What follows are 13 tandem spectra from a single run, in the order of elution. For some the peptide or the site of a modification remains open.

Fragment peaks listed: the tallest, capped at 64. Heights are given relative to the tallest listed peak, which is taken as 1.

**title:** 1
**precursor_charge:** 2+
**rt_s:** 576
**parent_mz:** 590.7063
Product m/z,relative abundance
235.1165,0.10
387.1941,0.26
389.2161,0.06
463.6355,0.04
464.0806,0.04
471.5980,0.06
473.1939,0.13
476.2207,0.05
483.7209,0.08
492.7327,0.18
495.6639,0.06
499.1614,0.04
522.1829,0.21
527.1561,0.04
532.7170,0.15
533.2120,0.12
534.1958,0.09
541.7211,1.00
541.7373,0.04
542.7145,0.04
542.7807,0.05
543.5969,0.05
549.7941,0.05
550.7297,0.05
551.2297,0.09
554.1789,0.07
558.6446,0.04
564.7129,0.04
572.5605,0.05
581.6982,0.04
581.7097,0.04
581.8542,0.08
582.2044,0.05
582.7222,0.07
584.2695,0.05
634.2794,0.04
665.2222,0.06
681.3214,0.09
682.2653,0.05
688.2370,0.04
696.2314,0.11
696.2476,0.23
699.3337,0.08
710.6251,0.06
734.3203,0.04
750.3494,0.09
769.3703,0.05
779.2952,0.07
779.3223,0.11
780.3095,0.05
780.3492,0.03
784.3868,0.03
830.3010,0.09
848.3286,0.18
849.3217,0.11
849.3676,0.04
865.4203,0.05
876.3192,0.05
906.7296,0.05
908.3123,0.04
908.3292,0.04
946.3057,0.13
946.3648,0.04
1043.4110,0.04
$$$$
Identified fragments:
387.19 → y(3) +PDR
682.27 → y(5) +QS(+79.97)
779.30 → y(6) +P
946.31 → y(7) +S(+79.97)
522.18 → y(8) 2+ +P
235.12 → b(2) +HP
499.16 → b(4) +S(+79.97)P
584.27 → y(5)-H3PO4
665.22 → y(5)-NH3
681.32 → y(6)-H3PO4
848.33 → y(7)-H3PO4
473.19 → y(8)-H3PO4 2+
696.25 → b(6)-H3PO4
908.33 → b(8)-H3PO4
541.72 → p-H3PO4 2+
581.71 → p-H2O 2+
582.20 → p-NH3 2+
Shortlist:
#1 HPS(+79.97)PQS(+79.97)PDR: 0.99
Formula: C42H67N15O21P2

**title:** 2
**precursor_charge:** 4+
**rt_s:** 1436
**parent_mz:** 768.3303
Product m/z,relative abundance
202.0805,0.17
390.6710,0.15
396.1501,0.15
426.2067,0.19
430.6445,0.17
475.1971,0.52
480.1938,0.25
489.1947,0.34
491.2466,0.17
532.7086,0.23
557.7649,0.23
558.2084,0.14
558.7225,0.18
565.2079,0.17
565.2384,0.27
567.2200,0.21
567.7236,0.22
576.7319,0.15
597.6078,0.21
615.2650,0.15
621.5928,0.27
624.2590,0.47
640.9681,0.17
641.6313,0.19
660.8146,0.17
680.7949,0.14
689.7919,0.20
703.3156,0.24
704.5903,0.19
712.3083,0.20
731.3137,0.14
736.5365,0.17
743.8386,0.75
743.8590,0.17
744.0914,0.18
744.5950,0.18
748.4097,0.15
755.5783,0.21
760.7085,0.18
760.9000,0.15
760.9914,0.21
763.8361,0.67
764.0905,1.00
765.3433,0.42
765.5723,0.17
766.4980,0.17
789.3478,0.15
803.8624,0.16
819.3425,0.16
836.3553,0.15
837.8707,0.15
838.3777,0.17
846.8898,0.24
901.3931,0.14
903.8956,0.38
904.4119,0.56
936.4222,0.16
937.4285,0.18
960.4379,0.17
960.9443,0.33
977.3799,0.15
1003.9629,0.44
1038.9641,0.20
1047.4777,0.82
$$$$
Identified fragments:
565.24 → y(5)
936.42 → y(9)
846.89 → y(17) 2+
903.90 → y(18) 2+ +N
960.44 → y(19) 2+ +I
1003.96 → y(20) 2+ +S
1047.48 → y(21) 2+ +S
396.15 → b(6) 2+
977.38 → b(8) +SV
489.19 → b(8) 2+
532.71 → b(9) 2+ +S
689.79 → b(12) 2+ +SIN
819.34 → b(15) 2+ +SAT
712.31 → b(20) 3+
731.31 → b(21) 3+ +G
837.87 → y(17)-H2O 2+
838.38 → y(17)-NH3 2+
1038.96 → y(21)-NH3 2+
491.25 → b(4)-H3PO4
390.67 → b(7)-H3PO4 2+
480.19 → b(8)-H2O 2+
567.22 → b(10)-H2O 2+
624.26 → b(11)-NH3 2+
680.79 → b(12)-H2O 2+
743.84 → p-H3PO4 4+
763.84 → p-H2O 4+
764.09 → p-NH3 4+
202.08 → int(NS)
567.72 → b(10)-H2O 2+ M+1
744.09 → p-H3PO4 4+ M+1
937.43 → y(9) M+1
960.94 → y(19) 2+ M+1
Shortlist:
#1 RQHS(+79.97)SDSVSSINSATSHSSVGSNIESDSK: 0.50
#2 RQHSS(+79.97)DSVSSINSATSHSSVGSNIESDSK: 0.30
#3 RQHSSDS(+79.97)VSSINSATSHSSVGSNIESDSK: 0.05
Too few site-determining ions to place the modification firmly.

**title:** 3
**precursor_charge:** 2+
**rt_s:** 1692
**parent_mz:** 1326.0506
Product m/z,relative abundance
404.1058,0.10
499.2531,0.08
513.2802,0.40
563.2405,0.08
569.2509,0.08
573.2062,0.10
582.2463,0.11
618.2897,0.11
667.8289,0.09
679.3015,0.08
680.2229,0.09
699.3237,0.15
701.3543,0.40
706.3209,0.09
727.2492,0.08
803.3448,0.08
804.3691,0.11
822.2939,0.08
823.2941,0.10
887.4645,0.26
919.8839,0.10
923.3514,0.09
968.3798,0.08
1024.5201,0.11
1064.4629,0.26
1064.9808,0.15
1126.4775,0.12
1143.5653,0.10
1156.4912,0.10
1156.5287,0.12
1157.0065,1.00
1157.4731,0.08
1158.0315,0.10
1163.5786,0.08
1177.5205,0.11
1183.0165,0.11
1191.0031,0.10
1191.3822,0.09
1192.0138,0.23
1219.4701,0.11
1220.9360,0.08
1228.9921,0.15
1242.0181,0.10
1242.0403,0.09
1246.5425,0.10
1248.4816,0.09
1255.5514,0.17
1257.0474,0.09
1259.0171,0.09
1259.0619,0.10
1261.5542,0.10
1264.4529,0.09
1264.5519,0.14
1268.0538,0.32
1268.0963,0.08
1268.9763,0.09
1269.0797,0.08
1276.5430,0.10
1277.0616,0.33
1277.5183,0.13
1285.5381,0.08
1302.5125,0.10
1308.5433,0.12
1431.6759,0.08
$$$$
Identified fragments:
513.28 → y(5)
701.35 → y(7) +ST
887.46 → y(9) +SV
1024.52 → y(10) +H
1064.46 → y(21) 2+
1156.53 → y(23) 2+ +PS
1143.57 → y(11)-H2O
1191.00 → y(24)-H3PO4 2+
680.22 → b(7)-H2O
699.32 → b(8)-H3PO4
923.35 → b(10)-H2O
1277.06 → p-H3PO4 2+
Shortlist:
#1 ATS(+79.97)PSSSVSGDFDDGHHSVSTPGPSR: 0.60
#2 ATSPS(+79.97)SSVSGDFDDGHHSVSTPGPSR: 0.15
#3 AT(+79.97)SPSSSVSGDFDDGHHSVSTPGPSR: 0.10
Too few site-determining ions to place the modification firmly.

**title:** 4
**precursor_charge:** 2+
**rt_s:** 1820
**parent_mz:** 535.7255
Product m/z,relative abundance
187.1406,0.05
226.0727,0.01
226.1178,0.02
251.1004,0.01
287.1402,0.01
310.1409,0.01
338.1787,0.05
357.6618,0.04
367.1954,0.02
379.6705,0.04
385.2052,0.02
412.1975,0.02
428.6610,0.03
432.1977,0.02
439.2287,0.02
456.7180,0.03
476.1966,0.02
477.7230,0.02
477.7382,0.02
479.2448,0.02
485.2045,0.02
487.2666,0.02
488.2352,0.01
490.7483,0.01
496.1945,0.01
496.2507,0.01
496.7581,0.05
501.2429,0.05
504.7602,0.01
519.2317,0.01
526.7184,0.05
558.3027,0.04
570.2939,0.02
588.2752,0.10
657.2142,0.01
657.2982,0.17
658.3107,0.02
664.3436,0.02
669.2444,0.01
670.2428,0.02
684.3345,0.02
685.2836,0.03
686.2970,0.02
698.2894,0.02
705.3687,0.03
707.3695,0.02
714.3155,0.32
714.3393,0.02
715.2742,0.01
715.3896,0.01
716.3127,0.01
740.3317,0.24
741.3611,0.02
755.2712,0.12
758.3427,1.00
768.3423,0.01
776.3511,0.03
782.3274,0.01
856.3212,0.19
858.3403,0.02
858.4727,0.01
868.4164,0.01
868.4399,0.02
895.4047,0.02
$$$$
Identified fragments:
338.18 → y(2) +YR
501.24 → y(3) +Y
588.28 → y(4) +S
755.27 → y(5) +S(+79.97)
856.32 → y(6) +T
428.66 → y(6) 2+
485.20 → y(7) 2+ +I
657.30 → y(5)-H3PO4
758.34 → y(6)-H3PO4
379.67 → y(6)-H3PO4 2+
476.20 → y(7)-H2O 2+
385.21 → b(4)-H3PO4
715.27 → b(6)-H2O
187.14 → a(2)
526.72 → p-H2O 2+
251.10 → int(SY)
Shortlist:
#1 TITS(+79.97)SYYR: 0.99
Formula: C44H68N11O18P

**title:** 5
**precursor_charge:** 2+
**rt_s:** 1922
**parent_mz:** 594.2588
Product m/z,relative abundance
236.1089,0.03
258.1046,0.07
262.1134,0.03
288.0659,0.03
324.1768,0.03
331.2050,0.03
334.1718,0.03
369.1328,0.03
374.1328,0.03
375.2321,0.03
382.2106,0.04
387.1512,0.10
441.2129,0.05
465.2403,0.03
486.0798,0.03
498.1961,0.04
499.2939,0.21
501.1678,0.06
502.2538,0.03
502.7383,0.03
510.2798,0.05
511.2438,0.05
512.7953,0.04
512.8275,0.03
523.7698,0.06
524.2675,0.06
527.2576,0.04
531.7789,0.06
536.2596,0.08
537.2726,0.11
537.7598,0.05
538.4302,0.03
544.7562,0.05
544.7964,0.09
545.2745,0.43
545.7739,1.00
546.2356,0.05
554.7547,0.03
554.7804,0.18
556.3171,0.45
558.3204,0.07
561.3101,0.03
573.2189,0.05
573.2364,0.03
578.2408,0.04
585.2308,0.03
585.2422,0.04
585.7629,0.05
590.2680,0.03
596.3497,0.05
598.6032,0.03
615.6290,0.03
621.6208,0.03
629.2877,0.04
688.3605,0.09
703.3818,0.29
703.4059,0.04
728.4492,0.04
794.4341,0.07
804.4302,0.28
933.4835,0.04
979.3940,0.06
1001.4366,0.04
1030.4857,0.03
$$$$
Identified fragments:
331.21 → y(3) +GVR
499.29 → y(5) +PA
556.32 → y(6) +G
703.38 → y(7) +F
804.43 → y(8) +T
387.15 → b(4)-H3PO4
585.24 → p-H2O 2+
Shortlist:
#1 S(+79.97)SETFGPAGVR: 0.70
#2 SS(+79.97)ETFGPAGVR: 0.30
Too few site-determining ions to place the modification firmly.

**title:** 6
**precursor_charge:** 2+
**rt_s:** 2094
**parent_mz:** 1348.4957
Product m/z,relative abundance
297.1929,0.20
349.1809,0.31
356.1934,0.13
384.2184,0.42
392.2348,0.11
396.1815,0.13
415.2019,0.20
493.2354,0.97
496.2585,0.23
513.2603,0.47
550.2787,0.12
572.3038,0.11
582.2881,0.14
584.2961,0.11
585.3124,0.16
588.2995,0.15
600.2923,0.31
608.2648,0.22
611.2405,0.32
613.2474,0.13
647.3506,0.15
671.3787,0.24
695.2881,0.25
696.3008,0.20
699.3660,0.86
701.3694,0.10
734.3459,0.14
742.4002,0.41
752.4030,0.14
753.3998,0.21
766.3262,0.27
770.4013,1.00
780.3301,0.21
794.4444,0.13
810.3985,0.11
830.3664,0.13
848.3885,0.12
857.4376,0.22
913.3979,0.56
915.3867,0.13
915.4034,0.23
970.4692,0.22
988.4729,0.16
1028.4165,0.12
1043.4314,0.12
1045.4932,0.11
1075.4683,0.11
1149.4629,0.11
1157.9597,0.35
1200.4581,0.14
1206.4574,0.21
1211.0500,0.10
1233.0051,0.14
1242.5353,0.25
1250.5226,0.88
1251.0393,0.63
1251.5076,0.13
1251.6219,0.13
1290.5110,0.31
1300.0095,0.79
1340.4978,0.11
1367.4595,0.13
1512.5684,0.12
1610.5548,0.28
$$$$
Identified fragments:
349.18 → y(3) +SSR
493.24 → y(5) +GS
608.26 → y(6) +D
695.29 → y(7) +S
766.33 → y(8) +A
913.40 → y(9) +F
1028.42 → y(10) +D
1200.46 → y(12) +GD
1367.46 → y(13) +S(+79.97)
1610.55 → y(16) +GAD
611.24 → b(5)
1512.57 → y(16)-H3PO4
1206.46 → y(24)-H3PO4 2+
384.22 → b(4)-H3PO4
513.26 → b(5)-H3PO4
600.29 → b(6)-H3PO4
699.37 → b(7)-H3PO4
780.33 → b(7)-NH3
770.40 → b(8)-H3PO4
857.44 → b(9)-H3PO4
988.47 → b(10)-H3PO4
1045.49 → b(11)-H3PO4
Shortlist:
#1 SVS(+79.97)KESVASMGADS(+79.97)GDDFASDGSSSR: 0.50
#2 S(+79.97)VSKESVASMGADS(+79.97)GDDFASDGSSSR: 0.40
#3 SVSKES(+79.97)VASMGADS(+79.97)GDDFASDGSSSR: 0.05
Too few site-determining ions to place the modification firmly.

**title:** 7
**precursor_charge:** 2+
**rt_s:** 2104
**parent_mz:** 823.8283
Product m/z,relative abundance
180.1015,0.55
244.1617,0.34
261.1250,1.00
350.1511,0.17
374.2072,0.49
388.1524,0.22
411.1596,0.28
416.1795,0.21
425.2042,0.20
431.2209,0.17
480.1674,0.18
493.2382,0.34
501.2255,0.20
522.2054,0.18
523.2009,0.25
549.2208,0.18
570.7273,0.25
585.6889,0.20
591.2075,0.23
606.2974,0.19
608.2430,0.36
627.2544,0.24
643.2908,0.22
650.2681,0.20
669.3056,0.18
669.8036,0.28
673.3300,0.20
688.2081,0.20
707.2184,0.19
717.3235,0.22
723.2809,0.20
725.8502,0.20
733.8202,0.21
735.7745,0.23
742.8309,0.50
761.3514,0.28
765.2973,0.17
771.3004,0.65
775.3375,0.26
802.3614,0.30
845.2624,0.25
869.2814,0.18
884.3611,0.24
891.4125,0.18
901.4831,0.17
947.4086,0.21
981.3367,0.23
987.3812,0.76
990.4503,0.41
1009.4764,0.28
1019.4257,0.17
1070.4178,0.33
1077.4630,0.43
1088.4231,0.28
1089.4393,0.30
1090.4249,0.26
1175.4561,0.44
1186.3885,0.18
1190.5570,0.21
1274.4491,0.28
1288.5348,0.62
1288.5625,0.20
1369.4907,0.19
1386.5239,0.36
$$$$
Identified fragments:
244.16 → y(2) +PK
411.16 → y(3) +S(+79.97)
869.28 → y(6) +YS(+79.97)Q
1186.39 → y(9) +TSE
1386.52 → y(11) +LS
261.13 → b(2) +LM(+15.99)
374.21 → b(3) +L
522.21 → y(4)-NH3
608.24 → y(5)-H3PO4
688.21 → y(5)-H2O
771.30 → y(6)-H3PO4
987.38 → y(8)-H3PO4
1088.42 → y(9)-H3PO4
1175.46 → y(10)-H3PO4
1288.53 → y(11)-H3PO4
1369.49 → y(11)-NH3
1090.42 → b(9)-H2O
Shortlist:
#1 LM(+15.99)LSTSEYS(+79.97)QS(+79.97)PK: 0.95
Formula: C63H105N15O30P2S

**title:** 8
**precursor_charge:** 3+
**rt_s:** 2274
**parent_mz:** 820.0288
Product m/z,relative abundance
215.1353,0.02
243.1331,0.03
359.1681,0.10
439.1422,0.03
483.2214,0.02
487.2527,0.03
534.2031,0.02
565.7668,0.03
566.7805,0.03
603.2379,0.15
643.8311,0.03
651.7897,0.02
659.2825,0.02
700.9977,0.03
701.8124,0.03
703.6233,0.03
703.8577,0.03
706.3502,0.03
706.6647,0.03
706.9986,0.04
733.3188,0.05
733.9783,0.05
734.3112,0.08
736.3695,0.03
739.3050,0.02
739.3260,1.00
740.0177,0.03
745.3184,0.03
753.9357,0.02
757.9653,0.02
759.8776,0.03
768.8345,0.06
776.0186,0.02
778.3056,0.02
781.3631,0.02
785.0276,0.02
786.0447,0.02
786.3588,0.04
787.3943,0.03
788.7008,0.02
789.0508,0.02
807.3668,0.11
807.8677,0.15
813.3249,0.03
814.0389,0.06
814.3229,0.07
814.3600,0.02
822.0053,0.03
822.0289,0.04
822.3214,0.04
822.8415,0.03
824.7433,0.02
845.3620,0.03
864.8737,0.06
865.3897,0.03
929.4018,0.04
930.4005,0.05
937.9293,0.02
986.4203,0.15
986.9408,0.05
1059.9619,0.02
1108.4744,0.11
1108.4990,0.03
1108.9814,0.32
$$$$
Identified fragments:
701.81 → y(13) 2+
807.37 → y(15) 2+ +PN
864.87 → y(16) 2+ +D
929.40 → y(17) 2+ +E
986.42 → y(18) 2+ +N
1059.96 → y(19) 2+ +F
1108.47 → y(20) 2+ +P
739.33 → y(20) 3+
243.13 → b(2) +EI
487.25 → b(4) +PF
845.36 → b(7) +NED
215.14 → a(2)
814.04 → p-H2O 3+
814.36 → p-NH3 3+
807.87 → y(15) 2+ M+1
Shortlist:
#1 EIPFNEDPNPNTHSSGPST(+79.97)PLK: 0.30
#2 EIPFNEDPNPNTHSSGPS(+79.97)TPLK: 0.20
#3 EIPFNEDPNPNTHSS(+79.97)GPSTPLK: 0.20
#4 EIPFNEDPNPNTHS(+79.97)SGPSTPLK: 0.15
Too few site-determining ions to place the modification firmly.

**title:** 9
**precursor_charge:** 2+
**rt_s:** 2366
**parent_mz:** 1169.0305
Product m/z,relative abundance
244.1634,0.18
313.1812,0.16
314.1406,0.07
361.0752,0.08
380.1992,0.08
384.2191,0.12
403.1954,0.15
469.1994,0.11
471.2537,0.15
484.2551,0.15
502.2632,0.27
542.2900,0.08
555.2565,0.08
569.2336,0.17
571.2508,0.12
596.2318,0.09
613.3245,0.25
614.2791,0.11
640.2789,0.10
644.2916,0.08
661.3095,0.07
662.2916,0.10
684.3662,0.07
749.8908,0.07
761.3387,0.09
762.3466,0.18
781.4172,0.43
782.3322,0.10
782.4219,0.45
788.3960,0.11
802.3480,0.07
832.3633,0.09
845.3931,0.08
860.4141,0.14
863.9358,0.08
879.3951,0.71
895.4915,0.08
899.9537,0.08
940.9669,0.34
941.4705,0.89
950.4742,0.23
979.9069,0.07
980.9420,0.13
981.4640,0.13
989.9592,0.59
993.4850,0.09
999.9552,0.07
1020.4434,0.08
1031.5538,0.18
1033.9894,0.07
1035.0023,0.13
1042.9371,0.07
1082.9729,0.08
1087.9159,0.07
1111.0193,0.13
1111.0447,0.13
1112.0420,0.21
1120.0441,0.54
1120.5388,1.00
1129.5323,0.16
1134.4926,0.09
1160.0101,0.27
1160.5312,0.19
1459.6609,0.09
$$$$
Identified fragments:
244.16 → y(2) +PK
569.23 → y(5) +SAS(+79.97)
640.28 → y(6) +A
782.33 → y(8) +AA
879.40 → y(9) +P
1129.53 → y(11) +HL
989.96 → y(19) 2+
1082.97 → y(21) 2+ +GE
614.28 → b(7)
761.34 → b(8) +F
860.41 → b(9) +V
1020.44 → b(10) +C(+57.02)
313.18 → y(3)-H3PO4
384.22 → y(4)-H3PO4
471.25 → y(5)-H3PO4
542.29 → y(6)-H3PO4
613.32 → y(7)-H3PO4
684.37 → y(8)-H3PO4
781.42 → y(9)-H3PO4
1031.55 → y(11)-H3PO4
1459.66 → y(14)-H2O
863.94 → y(17)-H3PO4 2+
940.97 → y(19)-H3PO4 2+
980.94 → y(19)-H2O 2+
981.46 → y(19)-NH3 2+
1033.99 → y(21)-H3PO4 2+
1120.04 → p-H3PO4 2+
1160.01 → p-H2O 2+
1160.53 → p-NH3 2+
403.20 → int(PGTF)
502.26 → int(PGTFV)
662.29 → int(PGTFVC(+57.02))
1120.54 → p-H3PO4 2+ M+1
Shortlist:
#1 ATGEPGTFVC(+57.02)TSHLPAAASAS(+79.97)PK: 0.95
Formula: C97H154N27O36PS

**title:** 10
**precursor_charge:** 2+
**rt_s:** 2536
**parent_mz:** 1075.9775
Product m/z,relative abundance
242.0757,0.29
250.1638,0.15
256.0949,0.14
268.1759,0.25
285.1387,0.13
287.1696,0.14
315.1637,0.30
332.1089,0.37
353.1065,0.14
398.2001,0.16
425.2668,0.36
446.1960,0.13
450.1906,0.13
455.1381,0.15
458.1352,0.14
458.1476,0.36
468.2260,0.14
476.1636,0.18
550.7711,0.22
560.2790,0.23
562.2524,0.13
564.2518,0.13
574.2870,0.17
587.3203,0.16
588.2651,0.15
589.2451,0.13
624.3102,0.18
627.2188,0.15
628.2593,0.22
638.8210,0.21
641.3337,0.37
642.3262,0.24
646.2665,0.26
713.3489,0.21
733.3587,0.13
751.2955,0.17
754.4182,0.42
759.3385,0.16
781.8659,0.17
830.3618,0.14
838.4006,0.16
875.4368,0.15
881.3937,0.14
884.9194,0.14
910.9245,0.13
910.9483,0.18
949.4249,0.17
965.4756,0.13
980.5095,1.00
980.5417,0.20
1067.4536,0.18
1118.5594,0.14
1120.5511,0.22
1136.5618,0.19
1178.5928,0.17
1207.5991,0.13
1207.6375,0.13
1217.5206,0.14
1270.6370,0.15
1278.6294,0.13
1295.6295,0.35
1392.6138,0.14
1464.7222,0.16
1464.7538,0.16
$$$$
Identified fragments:
425.27 → y(3) +HLR
641.33 → y(5) +SE
754.42 → y(6) +L
980.51 → y(8) +PE
1392.61 → y(12)
781.87 → y(14) 2+ +GL
838.40 → y(15) 2+ +I
332.11 → b(3) +SED
476.16 → b(5) +SG
589.25 → b(6) +I
646.27 → b(7) +G
759.34 → b(8) +L
624.31 → y(5)-NH3
1136.56 → y(10)-H3PO4
1217.52 → y(10)-NH3
1207.60 → y(11)-H3PO4
1464.75 → y(14)-H3PO4
458.15 → b(5)-H2O
628.26 → b(7)-H2O
1067.45 → p-NH3 2+
315.16 → int(SGIG)
Shortlist:
#1 SEDSGIGLSASS(+79.97)PELSEHLR: 0.95
#2 SEDSGIGLSAS(+79.97)SPELSEHLR: 0.05
Too few site-determining ions to place the modification firmly.
Formula: C85H140N25O38P

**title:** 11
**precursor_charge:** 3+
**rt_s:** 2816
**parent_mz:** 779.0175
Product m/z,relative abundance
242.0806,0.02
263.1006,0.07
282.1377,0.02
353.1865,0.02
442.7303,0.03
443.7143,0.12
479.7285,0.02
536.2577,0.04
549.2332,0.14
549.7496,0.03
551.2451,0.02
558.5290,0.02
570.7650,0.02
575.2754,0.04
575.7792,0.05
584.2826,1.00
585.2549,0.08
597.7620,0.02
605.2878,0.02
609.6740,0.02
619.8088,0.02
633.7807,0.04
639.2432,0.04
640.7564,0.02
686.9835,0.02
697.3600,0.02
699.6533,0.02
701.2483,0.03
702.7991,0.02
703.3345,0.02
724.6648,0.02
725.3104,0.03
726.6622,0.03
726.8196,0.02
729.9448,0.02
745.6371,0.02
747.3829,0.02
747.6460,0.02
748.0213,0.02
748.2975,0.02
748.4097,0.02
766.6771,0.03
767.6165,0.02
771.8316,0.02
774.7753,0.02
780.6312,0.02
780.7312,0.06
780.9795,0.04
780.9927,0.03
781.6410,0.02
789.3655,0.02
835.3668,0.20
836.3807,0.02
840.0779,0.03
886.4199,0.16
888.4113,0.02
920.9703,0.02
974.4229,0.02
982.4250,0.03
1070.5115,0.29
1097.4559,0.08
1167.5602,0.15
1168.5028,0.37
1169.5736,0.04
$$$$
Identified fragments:
789.37 → y(7)
886.42 → y(8) +P
443.71 → y(8) 2+
1070.51 → y(10) +PS
1167.56 → y(11) +P
584.28 → y(11) 2+
619.81 → y(12) 2+ +A
639.24 → b(5)
835.37 → b(7) +PV
982.43 → b(8) +F
1097.46 → b(9) +D
549.23 → b(9) 2+
1168.50 → b(10) +A
725.31 → b(13) 2+ +PPS
575.28 → y(11)-H2O 2+
575.78 → y(11)-NH3 2+
442.73 → b(8)-H3PO4 2+
263.10 → int(FD)
Shortlist:
#1 RLSDS(+79.97)PVFDAPPSPPDSLSDR: 0.75
#2 RLS(+79.97)DSPVFDAPPSPPDSLSDR: 0.15
Too few site-determining ions to place the modification firmly.

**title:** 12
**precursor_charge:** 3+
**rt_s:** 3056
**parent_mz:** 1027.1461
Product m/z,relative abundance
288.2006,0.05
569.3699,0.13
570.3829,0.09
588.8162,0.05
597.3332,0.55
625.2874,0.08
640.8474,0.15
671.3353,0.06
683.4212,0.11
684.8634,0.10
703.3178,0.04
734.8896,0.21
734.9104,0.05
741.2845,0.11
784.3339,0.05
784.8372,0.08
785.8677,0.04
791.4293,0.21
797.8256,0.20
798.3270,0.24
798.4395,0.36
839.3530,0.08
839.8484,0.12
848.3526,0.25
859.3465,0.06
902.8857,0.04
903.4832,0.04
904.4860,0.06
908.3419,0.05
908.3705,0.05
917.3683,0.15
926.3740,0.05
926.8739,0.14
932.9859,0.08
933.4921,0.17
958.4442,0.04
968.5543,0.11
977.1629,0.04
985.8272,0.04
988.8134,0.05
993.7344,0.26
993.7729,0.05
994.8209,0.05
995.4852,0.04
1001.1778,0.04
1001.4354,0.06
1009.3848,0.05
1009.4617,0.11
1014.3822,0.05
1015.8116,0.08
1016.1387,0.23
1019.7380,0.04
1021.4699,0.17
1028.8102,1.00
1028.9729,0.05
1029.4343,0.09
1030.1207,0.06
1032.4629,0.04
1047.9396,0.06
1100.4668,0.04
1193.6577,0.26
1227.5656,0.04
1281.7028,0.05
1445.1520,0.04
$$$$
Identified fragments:
288.20 → y(2) +LR
569.37 → y(5) +PAL
683.42 → y(6) +N
798.44 → y(7) +D
968.55 → y(9) +GL
1193.66 → y(11) +PQ
597.33 → y(11) 2+
640.85 → y(12) 2+ +S
734.89 → y(14) 2+ +TS
791.43 → y(15) 2+ +I
932.99 → y(18) 2+ +PGE
588.82 → y(11)-NH3 2+
1227.57 → y(23)-NH3 2+
741.28 → b(14)-NH3 2+
797.83 → b(15)-NH3 2+
848.35 → b(16)-NH3 2+
1047.94 → b(20)-NH3 2+
1021.47 → p-NH3 3+
625.29 → int(PQGLDN)
798.33 → b(15)-NH3 2+ M+1
933.49 → y(18) 2+ M+1
Shortlist:
#1 QPPGTQQSHSS(+79.97)PGEITSSPQGLDNPALLR: 0.30
#2 QPPGTQQS(+79.97)HSSPGEITSSPQGLDNPALLR: 0.25
#3 QPPGT(+79.97)QQSHSSPGEITSSPQGLDNPALLR: 0.20
#4 QPPGTQQSHS(+79.97)SPGEITSSPQGLDNPALLR: 0.15
Too few site-determining ions to place the modification firmly.

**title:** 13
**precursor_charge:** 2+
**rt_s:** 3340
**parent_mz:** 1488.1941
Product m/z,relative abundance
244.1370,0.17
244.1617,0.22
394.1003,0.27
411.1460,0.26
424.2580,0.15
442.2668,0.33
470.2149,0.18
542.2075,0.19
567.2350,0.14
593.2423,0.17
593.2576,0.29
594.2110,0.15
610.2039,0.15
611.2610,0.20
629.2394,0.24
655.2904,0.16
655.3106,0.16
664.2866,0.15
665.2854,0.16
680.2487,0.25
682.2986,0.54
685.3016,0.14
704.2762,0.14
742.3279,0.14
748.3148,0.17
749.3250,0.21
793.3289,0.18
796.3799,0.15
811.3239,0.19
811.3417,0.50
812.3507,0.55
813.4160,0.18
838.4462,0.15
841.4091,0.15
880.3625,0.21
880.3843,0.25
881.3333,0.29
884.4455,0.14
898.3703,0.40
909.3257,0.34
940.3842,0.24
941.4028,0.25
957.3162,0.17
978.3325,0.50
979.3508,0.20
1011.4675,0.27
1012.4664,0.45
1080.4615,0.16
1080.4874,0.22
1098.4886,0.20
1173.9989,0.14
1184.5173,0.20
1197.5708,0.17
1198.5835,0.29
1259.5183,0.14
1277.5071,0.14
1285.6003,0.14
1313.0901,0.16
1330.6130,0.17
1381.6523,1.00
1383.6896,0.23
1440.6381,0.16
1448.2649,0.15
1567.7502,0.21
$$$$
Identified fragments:
244.16 → y(2) +PK
442.27 → y(4) +PT
813.42 → y(7) +NQE
884.45 → y(8) +A
1197.57 → y(11) +PDT
1381.65 → y(13) +PS
1567.75 → y(15) +SV
594.21 → b(5)
909.33 → b(8) +DAE
424.26 → y(4)-H2O
796.38 → y(7)-NH3
611.26 → b(6)-H3PO4
682.30 → b(7)-H3PO4
811.34 → b(8)-H3PO4
898.37 → b(9)-H3PO4
978.33 → b(9)-H2O
1011.47 → b(10)-H3PO4
1098.49 → b(11)-H3PO4
1277.51 → b(12)-H2O
542.21 → int(PEDAE)
629.24 → int(PEDAES)
Shortlist:
#1 S(+79.97)LSPEDAESLSVLSVPSPDTANQEPTPK: 0.75
#2 SLS(+79.97)PEDAESLSVLSVPSPDTANQEPTPK: 0.20
Too few site-determining ions to place the modification firmly.

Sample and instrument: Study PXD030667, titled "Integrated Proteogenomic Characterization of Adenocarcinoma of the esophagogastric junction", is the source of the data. Organism(s): Homo sapiens. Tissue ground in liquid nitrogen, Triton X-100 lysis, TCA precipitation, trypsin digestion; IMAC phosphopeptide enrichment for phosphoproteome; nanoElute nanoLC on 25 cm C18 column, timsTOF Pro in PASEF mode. Peptides were produced with trypsin as the protease.